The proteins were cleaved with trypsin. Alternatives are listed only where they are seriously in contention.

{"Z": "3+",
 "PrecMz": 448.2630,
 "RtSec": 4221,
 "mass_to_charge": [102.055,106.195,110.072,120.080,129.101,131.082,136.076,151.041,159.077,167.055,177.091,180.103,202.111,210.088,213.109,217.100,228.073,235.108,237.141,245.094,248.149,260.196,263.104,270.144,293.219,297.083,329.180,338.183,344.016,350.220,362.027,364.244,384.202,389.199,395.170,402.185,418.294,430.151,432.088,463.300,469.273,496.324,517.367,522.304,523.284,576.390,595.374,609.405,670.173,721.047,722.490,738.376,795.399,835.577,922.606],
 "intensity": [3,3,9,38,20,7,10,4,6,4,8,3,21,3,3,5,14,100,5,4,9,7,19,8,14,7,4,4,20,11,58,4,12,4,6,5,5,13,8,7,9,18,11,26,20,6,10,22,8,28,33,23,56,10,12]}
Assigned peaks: 260.20: y_2 | 496.32: y_4 | 609.41: y_5 | 722.49: y_6 | 835.58: y_7 | 418.29: y_7^2 | 922.61: y_8 | 263.10: b_2 | 129.10: y_1-H2O | 245.09: b_2-H2O | 235.11: a_2 | 350.22: LHV internal | 463.30: LLHV internal | 110.07: imm. H | 120.08: imm. F
Proposed peptide: DFASSLLLHVLK, 99%
Mods: none | Elemental formula: C63H103N15O17 | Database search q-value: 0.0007 | Observed mass: 1341.767 Da | Order not shown by the fragments: D1-F2, A3-S4, H9-V10, L11-K12